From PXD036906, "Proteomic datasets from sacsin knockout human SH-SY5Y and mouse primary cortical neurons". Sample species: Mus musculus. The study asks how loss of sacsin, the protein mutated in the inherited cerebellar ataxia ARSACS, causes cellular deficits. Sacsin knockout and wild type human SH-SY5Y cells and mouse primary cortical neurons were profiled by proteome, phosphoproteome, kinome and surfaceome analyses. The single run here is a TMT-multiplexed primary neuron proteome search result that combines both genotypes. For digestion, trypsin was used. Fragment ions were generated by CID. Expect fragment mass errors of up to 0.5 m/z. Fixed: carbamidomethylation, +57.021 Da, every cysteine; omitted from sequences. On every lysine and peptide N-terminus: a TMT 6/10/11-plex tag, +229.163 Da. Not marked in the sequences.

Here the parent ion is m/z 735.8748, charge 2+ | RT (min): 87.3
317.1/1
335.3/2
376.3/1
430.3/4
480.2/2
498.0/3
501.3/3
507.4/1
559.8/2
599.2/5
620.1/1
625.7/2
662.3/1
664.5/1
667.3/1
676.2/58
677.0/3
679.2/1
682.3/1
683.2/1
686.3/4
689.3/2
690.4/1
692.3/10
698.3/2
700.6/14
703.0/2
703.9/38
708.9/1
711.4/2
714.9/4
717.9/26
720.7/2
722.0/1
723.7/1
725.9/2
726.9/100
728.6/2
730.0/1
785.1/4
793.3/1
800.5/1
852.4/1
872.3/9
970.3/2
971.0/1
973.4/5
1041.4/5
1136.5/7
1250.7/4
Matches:
1) TVAGGAWTYNTT: 99%
Mods: only the fixed ones | Chemical formula: C63[13C]4H100N15[15N]O21 | Theoretical neutral mass: 1469.7353 Da | Mass error: -0.2 ppm | Backbone bonds with an ion: 7 of 11 | Protein match: Large ribosomal subunit protein eL43 (Rpl37a, P61514) | Position in protein: 63-74 | Measured neutral mass: 1469.735 Da | Termini: one end was not made by the enzyme | Order taken from the database: T1-V2, G4-A6
Fragment ions: [(726.9, "prec-H2O²⁺"), (872.3, "b7"), (1136.5, "b9"), (599.2, "y5"), (973.4, "b8"), (1041.4, "y10"), (686.3, "b6"), (1250.7, "b10"), (785.1, "y6"), (430.3, "b2"), (498.0, "y4"), (501.3, "b3")]